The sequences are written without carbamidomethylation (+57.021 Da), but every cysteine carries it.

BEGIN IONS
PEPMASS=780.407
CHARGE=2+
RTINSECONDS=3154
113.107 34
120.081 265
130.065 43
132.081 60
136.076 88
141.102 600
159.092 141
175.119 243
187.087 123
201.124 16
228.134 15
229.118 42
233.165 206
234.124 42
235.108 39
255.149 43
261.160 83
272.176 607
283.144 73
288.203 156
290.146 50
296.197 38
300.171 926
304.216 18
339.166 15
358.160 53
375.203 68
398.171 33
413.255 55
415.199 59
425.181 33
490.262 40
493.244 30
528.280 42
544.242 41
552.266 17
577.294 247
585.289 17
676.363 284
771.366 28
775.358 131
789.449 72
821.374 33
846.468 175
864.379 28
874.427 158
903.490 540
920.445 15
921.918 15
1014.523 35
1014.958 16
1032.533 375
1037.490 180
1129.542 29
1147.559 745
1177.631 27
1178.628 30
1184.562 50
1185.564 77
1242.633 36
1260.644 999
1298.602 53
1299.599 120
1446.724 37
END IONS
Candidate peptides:
- IWLDEGGIVSTVDR	99%
PTMs: none
Molecular formula: C69H110N18O23
Bonds covered: 12 of 13
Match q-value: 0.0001
Fragment annotation:
- 175.119: y1
- 290.146: y2
- 490.262: y4
- 577.294: y5
- 676.363: y6
- 789.449: y7
- 846.468: y8
- 903.490: y9
- 1032.533: y10
- 1147.559: y11
- 1260.644: y12
- 1446.724: y13
- 300.171: b2
- 413.255: b3
- 528.280: b4
- 771.366: b7
- 1014.523: y10-18
- 1129.542: y11-18
- 1242.633: y12-18
- 272.176: a2
- 201.124: internal TV
- 228.134: internal GGI
- 229.118: internal LD
- 358.160: internal LDE
- 415.199: internal WLD
- 544.242: internal WLDE
- 159.092: imm W
Probably co-isolated: FLNFYVNEEDIR, 2+, precursor 779.88. Ions: b2 261.160, y2 288.203, b3 375.203, y6 775.358, y7 874.427, y8 1037.490, y9 1184.562, y10 1298.602

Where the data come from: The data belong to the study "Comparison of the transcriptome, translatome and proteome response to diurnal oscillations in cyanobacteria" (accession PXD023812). The sample analysed here came from Synechocystis sp. PCC 6803 substr. GT-I. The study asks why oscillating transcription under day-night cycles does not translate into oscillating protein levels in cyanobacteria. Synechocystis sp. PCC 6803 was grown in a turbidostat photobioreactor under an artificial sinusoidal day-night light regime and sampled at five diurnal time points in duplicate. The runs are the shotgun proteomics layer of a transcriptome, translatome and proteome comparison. The sample: strain: PCC 6803 substrain GT-I; material: cells; medium: BG-11; setting: turbidostat photobioreactor, artificial day-night light regime, 7% CO2. Proteolysis: trypsin. Acquisition details: instrument Q Exactive HF, fragmentation HCD.